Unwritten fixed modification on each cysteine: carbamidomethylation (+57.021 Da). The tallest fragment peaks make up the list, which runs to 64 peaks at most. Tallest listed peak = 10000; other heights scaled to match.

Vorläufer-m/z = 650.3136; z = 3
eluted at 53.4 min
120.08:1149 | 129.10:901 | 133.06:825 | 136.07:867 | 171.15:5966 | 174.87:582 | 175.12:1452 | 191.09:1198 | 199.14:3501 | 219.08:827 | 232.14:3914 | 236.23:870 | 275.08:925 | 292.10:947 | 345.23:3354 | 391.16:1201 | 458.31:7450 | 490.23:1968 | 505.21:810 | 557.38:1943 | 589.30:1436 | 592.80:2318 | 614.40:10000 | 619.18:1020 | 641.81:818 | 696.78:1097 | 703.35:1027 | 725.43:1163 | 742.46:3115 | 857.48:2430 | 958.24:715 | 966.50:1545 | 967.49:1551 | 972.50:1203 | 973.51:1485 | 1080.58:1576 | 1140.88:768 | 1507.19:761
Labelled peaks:
175.12: y1+ +R
232.14: y2+ +G
345.23: y3+ +L
458.31: y4+ +L
557.38: y5+ +V
614.40: y6+ +G
742.46: y7+ +Q
857.48: y8+ +D
972.50: y9+ +D
199.14: b2+ +VV
490.23: b5+ +SGM[Oxidation]
589.30: b6+ +V
703.35: b7+ +N
725.43: y7-NH3+
171.15: a2+
275.08: int. NC
292.10: int. SGM[Oxidation]
391.16: int. VSGM[Oxidation]
Best hit: VVSGM[Oxidation]VNCNDDQGVLLGR
Probability correct: 99%
Mods: oxidation on M5 | Molecular formula: C78H133N25O29S2 | Bonds covered: 13 of 17 | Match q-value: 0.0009 | Organism: Rattus norvegicus | Neutral mass: 1947.919 Da

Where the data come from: The sample was obtained from Rattus norvegicus. Recorded for this sample: material: decellularized polycaprolactone fiber reinforced biotube. The protease here was trypsin. Fragment spectra were generated by HCD and measured on Orbitrap Fusion.